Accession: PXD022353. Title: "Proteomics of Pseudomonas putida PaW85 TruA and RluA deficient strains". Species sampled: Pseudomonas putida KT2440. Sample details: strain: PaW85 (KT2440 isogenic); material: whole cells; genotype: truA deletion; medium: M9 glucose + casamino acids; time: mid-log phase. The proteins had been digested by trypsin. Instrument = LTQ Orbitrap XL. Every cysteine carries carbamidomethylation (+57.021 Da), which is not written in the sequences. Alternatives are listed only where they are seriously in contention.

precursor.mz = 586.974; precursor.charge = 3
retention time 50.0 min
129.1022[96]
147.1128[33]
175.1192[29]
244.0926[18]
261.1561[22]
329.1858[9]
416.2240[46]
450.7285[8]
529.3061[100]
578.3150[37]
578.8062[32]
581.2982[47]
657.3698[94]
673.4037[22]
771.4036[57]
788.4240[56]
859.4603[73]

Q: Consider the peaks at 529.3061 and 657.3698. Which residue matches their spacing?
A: A difference of 128.0637 is observed; it matches glutamine (Q), residue mass 128.0586.

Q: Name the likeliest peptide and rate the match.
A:
  TRASIQNEADNGLKNK [99%]

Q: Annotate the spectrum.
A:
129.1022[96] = y1-H2O
147.1128[33] = y1
175.1192[29] = unknown
244.0926[18] = internal NE
261.1561[22] = y2
329.1858[9] = b6++
416.2240[46] = b4
450.7285[8] = b8++
529.3061[100] = b5
578.3150[37] = unknown
578.8062[32] = unknown
581.2982[47] = parent-NH3+++
657.3698[94] = b6
673.4037[22] = y6
771.4036[57] = b7
788.4240[56] = y7
859.4603[73] = y8

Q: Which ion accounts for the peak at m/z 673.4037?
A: Ion: y6. m/z: 673.4037. Corresponds to the last 6 residues (NGLKNK), charge 1+.